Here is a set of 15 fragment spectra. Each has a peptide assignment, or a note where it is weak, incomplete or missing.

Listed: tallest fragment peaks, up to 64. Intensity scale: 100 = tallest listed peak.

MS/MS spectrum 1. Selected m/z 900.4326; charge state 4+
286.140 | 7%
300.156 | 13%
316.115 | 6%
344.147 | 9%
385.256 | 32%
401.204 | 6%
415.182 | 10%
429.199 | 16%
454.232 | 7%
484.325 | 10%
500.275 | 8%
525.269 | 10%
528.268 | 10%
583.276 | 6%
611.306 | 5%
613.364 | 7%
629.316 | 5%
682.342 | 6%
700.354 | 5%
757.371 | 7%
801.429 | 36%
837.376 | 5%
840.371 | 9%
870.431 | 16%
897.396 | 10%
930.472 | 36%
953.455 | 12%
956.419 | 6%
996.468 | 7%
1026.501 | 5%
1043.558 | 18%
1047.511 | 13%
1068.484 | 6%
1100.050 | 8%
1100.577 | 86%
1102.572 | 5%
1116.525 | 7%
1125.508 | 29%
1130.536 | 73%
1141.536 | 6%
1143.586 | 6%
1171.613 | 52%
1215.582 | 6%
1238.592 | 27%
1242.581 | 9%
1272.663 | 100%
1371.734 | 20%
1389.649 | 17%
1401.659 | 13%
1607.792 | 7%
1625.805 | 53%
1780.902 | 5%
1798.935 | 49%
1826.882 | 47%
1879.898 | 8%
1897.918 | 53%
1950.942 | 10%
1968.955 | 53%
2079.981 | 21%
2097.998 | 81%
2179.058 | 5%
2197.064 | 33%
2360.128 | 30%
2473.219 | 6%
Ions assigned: -
Peptide: unassigned
Observed mass: 3597.701 Da

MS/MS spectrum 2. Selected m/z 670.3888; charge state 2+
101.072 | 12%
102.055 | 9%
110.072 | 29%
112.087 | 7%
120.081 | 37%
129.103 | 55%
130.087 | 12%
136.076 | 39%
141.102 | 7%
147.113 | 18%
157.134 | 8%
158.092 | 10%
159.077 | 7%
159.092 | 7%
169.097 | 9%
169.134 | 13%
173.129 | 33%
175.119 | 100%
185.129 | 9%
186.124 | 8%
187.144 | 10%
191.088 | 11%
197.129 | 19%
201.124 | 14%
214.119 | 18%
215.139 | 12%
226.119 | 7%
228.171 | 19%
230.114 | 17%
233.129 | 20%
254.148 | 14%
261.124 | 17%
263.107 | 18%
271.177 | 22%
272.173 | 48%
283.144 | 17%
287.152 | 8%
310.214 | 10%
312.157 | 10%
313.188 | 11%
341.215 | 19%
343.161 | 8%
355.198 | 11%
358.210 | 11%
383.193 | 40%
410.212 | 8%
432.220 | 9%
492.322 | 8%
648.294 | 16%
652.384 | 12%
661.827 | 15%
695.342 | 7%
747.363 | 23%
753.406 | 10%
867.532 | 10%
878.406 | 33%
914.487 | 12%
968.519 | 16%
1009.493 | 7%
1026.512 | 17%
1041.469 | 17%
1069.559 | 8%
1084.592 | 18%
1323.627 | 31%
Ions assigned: -
Peptide: no reliable match
Observed mass: 1338.763 Da

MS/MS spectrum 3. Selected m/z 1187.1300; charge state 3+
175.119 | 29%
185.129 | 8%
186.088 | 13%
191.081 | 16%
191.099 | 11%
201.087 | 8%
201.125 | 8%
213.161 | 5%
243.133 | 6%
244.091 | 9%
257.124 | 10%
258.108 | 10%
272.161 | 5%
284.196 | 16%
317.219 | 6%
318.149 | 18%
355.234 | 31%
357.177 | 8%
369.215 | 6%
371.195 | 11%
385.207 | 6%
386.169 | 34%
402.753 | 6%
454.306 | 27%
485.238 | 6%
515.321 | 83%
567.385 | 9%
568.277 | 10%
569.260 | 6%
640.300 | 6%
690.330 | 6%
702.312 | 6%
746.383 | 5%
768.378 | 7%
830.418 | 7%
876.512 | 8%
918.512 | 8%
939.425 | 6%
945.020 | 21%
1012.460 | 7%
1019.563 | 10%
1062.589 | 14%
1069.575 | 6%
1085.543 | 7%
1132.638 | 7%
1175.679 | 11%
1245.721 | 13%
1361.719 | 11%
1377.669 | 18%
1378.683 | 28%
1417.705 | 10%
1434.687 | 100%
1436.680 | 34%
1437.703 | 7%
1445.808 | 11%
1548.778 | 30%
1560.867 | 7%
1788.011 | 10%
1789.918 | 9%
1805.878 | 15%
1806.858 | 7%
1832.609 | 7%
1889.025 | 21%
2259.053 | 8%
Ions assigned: -
Peptide: none found
Observed mass: 3558.368 Da

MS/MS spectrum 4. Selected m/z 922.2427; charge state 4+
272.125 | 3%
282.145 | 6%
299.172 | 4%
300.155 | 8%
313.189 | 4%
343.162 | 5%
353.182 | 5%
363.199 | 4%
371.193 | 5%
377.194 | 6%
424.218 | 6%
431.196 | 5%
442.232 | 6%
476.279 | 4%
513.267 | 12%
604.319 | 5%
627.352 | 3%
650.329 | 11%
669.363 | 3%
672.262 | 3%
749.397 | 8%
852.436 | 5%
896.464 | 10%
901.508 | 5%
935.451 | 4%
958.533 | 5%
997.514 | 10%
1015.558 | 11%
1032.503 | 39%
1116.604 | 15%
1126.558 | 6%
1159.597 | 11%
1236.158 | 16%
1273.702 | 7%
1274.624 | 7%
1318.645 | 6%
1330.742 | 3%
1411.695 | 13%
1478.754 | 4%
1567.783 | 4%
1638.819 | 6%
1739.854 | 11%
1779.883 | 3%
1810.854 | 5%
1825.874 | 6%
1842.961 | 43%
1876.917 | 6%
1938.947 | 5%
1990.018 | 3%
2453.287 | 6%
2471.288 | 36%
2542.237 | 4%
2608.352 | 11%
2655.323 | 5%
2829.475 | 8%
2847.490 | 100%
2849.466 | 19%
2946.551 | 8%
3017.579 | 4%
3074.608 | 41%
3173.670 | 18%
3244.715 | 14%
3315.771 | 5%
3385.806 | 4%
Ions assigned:
ion	m/z
y11	1159.597
y12	1274.624
y13	1411.695
y15	1567.783
y16	1638.819
y17	1739.854
y18	1876.917
y19	1990.018
y24	2471.288
y24²⁺	1236.158
y25	2608.352
y28	2847.490
y29	2946.551
y30	3017.579
y31	3074.608
y32	3173.670
y33	3244.715
y34	3315.771
b3	300.155
b4	371.193
b5	442.232
b6	513.267
b8	669.363
y5-H2O²⁺	299.172
y24-H2O	2453.287
y28-H2O	2829.475
b3-H2O	282.145
b4-H2O	353.182
b5-H2O	424.218
b22-H2O²⁺	1015.558
internal AVAA	313.189
internal PAAH	377.194
Peptide: EAVAAAVGAVPAAHPLTAVIHTAGVHDGAEVTSLTPER
Match confidence: 90%
Also possible: nothing close
Observed mass: 3684.942 Da

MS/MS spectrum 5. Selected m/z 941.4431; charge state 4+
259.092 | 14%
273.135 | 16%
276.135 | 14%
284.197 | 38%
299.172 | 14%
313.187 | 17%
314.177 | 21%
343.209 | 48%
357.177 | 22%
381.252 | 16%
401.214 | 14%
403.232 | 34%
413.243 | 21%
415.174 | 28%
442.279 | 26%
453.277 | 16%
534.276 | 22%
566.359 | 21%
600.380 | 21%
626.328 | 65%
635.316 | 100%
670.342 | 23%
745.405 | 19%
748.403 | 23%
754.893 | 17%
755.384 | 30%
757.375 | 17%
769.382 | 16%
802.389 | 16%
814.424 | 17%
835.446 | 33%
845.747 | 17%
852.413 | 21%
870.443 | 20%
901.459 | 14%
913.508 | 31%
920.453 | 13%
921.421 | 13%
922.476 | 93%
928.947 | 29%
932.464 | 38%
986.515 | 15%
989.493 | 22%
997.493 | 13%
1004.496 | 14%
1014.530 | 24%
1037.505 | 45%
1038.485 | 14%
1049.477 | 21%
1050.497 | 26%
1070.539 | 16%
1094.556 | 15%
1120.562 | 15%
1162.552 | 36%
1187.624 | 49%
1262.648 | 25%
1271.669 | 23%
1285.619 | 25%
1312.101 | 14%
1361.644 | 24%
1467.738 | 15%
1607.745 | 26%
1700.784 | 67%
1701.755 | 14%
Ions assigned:
ion	m/z
y4	403.232
y5	534.276
y6	635.316
y7	748.403
y8	835.446
y9	922.476
y10	1037.505
y12	1285.619
y16	1700.784
y19²⁺	1050.497
b3	284.197
b4	413.243
b8	921.421
b9	1049.477
b10	1162.552
internal DQI	357.177
Peptide: GILEYTEDQIVSSDIVNWPASC[Carbamidomethyl]TFDSSLTMAQGK
Match confidence: 90%
Also possible: nothing close
Observed mass: 3761.743 Da

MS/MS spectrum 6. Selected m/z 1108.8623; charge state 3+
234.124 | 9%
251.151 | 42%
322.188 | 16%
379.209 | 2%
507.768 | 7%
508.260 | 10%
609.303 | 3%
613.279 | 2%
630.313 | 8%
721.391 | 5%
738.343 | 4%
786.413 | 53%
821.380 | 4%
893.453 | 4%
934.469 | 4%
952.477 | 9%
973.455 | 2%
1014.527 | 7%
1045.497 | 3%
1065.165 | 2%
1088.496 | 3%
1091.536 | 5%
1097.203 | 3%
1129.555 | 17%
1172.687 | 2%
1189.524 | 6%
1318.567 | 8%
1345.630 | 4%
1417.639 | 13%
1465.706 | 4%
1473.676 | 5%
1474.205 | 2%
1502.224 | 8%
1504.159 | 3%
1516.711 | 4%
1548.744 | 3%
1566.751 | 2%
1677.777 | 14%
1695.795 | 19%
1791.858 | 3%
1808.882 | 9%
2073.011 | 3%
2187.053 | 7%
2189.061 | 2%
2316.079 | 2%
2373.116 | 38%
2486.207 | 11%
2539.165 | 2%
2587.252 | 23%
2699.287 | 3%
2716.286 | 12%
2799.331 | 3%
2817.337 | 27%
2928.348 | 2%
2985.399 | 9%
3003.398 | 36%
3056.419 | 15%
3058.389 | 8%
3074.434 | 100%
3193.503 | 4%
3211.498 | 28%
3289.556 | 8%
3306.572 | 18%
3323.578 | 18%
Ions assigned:
ion	m/z
y6	786.413
y8	1014.527
y8²⁺	507.768
y9	1129.555
y11	1345.630
y15²⁺	893.453
y18	2073.011
y19	2187.053
y20	2316.079
y21	2373.116
y22	2486.207
y23	2587.252
y24	2716.286
y25	2817.337
y27	3003.398
y28	3074.434
y29	3211.498
b2	251.151
b3	322.188
b4	379.209
b6	609.303
b7	738.343
b9	952.477
b24	2539.165
y24-NH3	2699.287
y25-H2O	2799.331
y26-H2O	2928.348
y27-H2O	2985.399
y28-H2O	3056.419
y29-H2O	3193.503
b8-H2O	821.380
b9-H2O	934.469
b29-H2O²⁺	1566.751
Peptide: LHAGETETIGENGTEIVVETDDIDHFGNRR
Match confidence: 99%
Also possible: nothing close
Observed mass: 3323.565 Da

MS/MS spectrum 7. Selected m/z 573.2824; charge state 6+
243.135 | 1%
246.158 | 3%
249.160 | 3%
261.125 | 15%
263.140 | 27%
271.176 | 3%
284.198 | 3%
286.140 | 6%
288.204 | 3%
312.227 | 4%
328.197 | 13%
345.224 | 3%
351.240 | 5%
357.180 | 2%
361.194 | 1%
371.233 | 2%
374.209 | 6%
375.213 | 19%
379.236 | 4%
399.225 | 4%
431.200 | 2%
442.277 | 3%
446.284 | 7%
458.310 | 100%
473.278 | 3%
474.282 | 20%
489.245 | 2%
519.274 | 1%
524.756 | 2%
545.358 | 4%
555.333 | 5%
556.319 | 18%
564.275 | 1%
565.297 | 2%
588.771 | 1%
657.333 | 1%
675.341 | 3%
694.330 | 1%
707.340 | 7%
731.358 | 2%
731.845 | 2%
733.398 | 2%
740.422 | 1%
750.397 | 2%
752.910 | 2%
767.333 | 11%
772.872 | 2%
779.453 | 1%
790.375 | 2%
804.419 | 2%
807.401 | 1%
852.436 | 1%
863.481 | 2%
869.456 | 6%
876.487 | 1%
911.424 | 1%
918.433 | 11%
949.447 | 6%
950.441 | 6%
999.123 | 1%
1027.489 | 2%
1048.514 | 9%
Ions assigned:
ion	m/z
y2	246.158
y5	519.274
y7	707.340
y17²⁺	807.401
b11²⁺	588.771
b18²⁺	911.424
y4-NH3	431.200
b15-H2O²⁺	772.872
Peptide: TPGHPEYGHTVGVETTTGPLGQGVANAVGMAMAAR
Match confidence: 60%
Also possible: nothing close
Observed mass: 3433.651 Da

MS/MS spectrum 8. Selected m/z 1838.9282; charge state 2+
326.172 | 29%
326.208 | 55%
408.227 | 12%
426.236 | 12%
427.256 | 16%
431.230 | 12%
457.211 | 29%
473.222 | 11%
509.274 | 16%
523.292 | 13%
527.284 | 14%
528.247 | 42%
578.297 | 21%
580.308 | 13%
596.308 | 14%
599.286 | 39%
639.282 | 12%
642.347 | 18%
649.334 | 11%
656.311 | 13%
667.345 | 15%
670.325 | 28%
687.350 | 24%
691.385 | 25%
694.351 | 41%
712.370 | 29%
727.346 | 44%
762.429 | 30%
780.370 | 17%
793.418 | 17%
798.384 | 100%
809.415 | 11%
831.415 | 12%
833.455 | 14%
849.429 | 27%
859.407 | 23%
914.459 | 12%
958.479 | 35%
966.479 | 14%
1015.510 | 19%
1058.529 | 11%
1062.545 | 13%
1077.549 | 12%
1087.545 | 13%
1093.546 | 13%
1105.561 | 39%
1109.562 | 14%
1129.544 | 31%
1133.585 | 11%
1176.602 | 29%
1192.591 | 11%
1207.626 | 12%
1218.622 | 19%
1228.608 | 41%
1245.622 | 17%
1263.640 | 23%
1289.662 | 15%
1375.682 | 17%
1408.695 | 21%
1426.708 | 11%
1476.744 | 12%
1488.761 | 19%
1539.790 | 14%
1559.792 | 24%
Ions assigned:
ion	m/z
y3	326.208
y4	427.256
y7	642.347
b6	596.308
b7	727.346
b8	798.384
b10	966.479
b11	1129.544
b12	1228.608
b13	1375.682
b14	1488.761
b15	1559.792
y6-H2O	523.292
y9-H2O	809.415
b6-H2O	578.297
b8-H2O	780.370
internal PVE	326.172
internal PAYV	431.230
internal PVEM	457.211
internal PVEMA	528.247
internal PAYVFL	691.385
Peptide: AAQPVEMAPAYVFLASQQASYITAEIVNATGGTPLP
Match confidence: 90%
Also possible: nothing close
Observed mass: 3675.842 Da

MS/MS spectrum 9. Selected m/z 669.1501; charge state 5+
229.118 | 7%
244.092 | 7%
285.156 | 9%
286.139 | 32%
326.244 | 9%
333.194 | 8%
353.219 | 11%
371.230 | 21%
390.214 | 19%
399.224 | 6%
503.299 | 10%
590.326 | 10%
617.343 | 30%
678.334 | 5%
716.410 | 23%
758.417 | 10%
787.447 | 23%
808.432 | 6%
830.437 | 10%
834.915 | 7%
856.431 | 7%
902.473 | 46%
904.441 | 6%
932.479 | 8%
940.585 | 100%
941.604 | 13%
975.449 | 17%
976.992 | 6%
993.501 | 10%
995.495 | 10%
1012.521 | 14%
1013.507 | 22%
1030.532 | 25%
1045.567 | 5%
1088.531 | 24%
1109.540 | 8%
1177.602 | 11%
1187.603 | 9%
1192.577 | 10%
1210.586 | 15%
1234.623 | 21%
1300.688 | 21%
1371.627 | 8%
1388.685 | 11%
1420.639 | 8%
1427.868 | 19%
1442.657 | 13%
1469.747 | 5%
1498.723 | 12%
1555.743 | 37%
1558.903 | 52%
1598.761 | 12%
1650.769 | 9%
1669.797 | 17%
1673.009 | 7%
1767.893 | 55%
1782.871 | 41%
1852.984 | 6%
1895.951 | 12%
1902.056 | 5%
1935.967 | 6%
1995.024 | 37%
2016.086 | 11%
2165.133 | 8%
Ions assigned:
ion	m/z
y2	333.194
y3	390.214
y4	503.299
y5	617.343
y6	716.410
y7	787.447
y8	902.473
y9	1030.532
y10	1177.602
y11	1234.623
b3	326.244
b11	1187.603
b12	1300.688
b18	1767.893
b20	1995.024
b22	2165.133
y9-H2O	1012.521
y9-NH3	1013.507
b19-NH3²⁺	932.479
internal AGD	244.092
internal GLN	285.156
internal DAV	286.139
Peptide: VLLAGDAC[Carbamidomethyl]HIHLPAGGQGLNLGFQDAVNLGWK
Match confidence: 90%
Also possible: nothing close
Observed mass: 3340.714 Da

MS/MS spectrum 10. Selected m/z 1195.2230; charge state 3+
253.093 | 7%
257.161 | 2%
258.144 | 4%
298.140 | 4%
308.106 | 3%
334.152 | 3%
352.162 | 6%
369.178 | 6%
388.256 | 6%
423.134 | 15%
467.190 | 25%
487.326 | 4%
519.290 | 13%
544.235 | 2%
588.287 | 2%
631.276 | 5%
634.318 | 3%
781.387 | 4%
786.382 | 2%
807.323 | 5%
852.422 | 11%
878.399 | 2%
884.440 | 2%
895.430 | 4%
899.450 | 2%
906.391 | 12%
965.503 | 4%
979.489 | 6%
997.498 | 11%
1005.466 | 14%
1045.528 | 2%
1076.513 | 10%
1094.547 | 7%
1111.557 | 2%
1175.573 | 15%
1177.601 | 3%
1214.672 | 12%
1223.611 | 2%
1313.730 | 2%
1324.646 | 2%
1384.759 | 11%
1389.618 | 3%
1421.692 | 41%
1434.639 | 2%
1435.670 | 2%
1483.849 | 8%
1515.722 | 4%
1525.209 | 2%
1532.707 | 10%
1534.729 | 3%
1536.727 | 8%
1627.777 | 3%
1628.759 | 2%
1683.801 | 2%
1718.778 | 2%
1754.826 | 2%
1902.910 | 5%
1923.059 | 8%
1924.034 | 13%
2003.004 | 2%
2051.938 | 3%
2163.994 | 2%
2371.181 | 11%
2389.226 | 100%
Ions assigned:
ion	m/z
y5	519.290
y6	634.318
y7	781.387
y8	852.422
y9	965.503
y10	1094.547
y11	1223.611
y12	1324.646
y13	1421.692
y14	1536.727
y15	1683.801
y16	1754.826
y19	2051.938
y31²⁺	1718.778
b2	308.106
b3	423.134
b13	1532.707
y25-NH3²⁺	1389.618
y28-H2O²⁺	1515.722
internal PAE	298.140
internal PAEA	369.178
internal MQHF	544.235
internal PAEAFD	631.276
Peptide: FC[Carbamidomethyl]DLPGVMQHFTVPAEAFDPTEELAFDGSSIR
Match confidence: 99%
Also possible: nothing close
Observed mass: 3582.647 Da

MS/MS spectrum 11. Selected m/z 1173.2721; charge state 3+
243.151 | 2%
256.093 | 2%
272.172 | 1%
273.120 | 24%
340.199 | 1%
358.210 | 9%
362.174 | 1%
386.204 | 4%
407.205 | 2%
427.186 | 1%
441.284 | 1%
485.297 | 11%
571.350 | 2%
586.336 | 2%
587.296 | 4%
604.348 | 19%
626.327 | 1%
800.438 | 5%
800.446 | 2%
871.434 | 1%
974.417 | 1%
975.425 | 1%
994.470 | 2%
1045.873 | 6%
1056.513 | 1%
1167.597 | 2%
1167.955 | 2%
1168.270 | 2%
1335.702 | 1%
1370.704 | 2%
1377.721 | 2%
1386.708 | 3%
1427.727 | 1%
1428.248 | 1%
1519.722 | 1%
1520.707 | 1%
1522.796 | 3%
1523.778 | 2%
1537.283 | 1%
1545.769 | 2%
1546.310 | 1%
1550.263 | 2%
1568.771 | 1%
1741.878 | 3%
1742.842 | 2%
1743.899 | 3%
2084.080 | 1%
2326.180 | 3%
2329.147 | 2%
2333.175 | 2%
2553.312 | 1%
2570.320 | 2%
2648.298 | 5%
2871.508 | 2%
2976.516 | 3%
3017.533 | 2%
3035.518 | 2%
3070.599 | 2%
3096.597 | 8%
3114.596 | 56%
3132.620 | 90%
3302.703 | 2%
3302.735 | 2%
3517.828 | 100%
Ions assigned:
ion	m/z
y2	272.172
y4	485.297
y4²⁺	243.151
y7	800.438
y25²⁺	1335.702
y29	3132.620
y31	3302.703
b3	273.120
b4	386.204
b30²⁺	1545.769
y22-H2O	2326.180
y24-H2O	2553.312
y26-NH3²⁺	1377.721
y27-H2O²⁺	1427.727
y27-NH3²⁺	1428.248
y28-H2O	3017.533
y29-H2O	3114.596
b3-NH3	256.093
a4	358.210
precursor-NH3³⁺	1167.597
internal PYT	362.174
Peptide: SQGIPYTTVNLSASGRPVINEAFLSDTVDGRPR
Match confidence: 90%
Also possible: nothing close
Observed mass: 3516.794 Da

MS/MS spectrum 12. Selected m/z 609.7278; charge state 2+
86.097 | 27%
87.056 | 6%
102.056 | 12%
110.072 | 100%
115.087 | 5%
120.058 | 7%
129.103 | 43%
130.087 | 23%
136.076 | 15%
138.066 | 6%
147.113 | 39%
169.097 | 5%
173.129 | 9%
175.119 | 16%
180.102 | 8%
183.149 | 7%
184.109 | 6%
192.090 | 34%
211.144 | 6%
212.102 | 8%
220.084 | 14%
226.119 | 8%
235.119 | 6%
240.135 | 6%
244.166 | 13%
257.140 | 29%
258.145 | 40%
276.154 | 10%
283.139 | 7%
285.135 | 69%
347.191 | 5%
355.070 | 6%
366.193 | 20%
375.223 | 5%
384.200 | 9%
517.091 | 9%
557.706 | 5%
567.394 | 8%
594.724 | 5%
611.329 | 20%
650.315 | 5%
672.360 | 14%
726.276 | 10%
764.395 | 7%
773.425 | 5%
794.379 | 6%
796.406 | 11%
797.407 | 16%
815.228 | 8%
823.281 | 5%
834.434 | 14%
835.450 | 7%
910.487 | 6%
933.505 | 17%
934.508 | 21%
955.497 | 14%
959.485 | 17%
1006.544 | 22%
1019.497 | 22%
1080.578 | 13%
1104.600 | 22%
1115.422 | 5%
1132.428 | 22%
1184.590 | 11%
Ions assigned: -
Peptide: unassigned
Observed mass: 1217.441 Da

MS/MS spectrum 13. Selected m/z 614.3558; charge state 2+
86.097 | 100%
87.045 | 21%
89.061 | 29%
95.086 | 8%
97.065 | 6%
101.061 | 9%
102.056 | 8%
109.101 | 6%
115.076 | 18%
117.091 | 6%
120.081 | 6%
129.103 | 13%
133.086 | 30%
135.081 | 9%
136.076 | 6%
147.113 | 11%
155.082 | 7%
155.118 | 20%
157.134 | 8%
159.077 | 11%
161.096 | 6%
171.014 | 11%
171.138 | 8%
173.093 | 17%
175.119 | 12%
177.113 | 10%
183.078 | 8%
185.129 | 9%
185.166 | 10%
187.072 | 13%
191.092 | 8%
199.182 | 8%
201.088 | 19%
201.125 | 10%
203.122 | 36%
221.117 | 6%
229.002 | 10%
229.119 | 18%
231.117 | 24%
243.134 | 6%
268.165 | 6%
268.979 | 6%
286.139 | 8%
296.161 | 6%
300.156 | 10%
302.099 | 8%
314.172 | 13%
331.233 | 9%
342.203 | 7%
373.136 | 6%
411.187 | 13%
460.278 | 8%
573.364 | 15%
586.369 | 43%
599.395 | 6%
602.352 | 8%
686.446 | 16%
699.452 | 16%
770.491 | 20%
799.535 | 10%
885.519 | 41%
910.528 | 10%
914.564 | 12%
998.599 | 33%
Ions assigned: -
Peptide: unidentified
Observed mass: 1226.697 Da

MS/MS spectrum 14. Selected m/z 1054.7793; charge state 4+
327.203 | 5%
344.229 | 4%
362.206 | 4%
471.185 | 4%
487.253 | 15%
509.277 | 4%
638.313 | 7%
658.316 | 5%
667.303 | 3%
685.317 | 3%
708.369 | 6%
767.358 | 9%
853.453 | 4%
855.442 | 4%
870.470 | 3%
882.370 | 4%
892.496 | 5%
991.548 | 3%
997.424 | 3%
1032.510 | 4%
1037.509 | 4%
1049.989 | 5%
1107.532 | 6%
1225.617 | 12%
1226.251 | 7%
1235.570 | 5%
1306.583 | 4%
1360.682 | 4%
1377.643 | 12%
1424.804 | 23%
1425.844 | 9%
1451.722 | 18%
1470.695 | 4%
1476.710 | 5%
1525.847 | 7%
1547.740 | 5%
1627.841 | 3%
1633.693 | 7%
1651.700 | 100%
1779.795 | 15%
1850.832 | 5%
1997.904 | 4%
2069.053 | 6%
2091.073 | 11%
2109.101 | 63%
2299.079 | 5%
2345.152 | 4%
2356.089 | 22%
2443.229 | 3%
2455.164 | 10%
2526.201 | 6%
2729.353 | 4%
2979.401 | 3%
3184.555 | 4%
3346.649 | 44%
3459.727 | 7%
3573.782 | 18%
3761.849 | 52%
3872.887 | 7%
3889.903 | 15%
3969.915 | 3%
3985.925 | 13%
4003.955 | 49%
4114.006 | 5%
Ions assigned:
ion	m/z
y3	362.206
y4	509.277
y5	638.313
y6	767.358
y8	997.424
y14	1651.700
y15	1779.795
y16	1850.832
y17	1997.904
y18²⁺	1049.989
y20	2299.079
y21	2356.089
y22	2455.164
y23	2526.201
y25²⁺	1377.643
y30	3346.649
y31	3459.727
y32	3573.782
y33³⁺	1225.617
y34	3761.849
y35	3889.903
y36	4003.955
b3	327.203
b8	870.470
y14-H2O	1633.693
y35-NH3	3872.887
y36-H2O	3985.925
b8-NH3	853.453
internal PLRPED	708.369
Peptide: LVNQSTNLPLRPEDIAVGSLTFAKPEGLEEDDEEFNTK
Match confidence: 99%
Also possible: nothing close
Observed mass: 4215.088 Da

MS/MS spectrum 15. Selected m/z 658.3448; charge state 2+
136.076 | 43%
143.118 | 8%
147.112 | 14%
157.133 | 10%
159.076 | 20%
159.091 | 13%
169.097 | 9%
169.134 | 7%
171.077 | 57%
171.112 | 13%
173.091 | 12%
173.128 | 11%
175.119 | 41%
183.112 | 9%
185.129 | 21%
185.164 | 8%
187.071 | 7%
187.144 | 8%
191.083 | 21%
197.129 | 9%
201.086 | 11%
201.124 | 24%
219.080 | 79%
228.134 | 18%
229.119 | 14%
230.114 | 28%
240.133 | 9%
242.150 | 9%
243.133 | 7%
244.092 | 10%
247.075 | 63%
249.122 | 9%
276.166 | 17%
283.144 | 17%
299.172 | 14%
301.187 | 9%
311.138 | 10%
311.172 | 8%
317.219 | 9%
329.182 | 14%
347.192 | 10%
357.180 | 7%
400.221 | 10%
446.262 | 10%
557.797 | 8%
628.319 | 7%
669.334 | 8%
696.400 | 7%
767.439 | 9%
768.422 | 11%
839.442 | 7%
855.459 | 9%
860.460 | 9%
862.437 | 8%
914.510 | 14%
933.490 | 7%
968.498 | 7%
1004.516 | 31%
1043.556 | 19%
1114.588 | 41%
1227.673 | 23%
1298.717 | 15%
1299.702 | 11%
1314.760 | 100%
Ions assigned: -
Peptide: no peptide assigned
Observed mass: 1314.675 Da

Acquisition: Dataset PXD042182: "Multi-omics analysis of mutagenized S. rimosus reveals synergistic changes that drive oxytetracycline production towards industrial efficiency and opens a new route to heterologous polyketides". Organism of origin: Streptomyces rimosus subsp. rimosus. Multi-omics comparison of wild-type Streptomyces rimosus with a classical-mutagenesis oxytetracycline hyperproducer, and a derivative in which the oxytetracycline cluster was deleted, grown in mannitol minimal medium. Label-free proteomes were taken during the oxytetracycline production phase (24 h) in biological triplicates. The runs here are MaxQuant peak-list partitions that each contain spectra from all samples. The proteins underwent trypsin digestion. Instrument for these spectra: Q Exactive HF. Charge deconvolution was applied to those fragments whose charge was readable.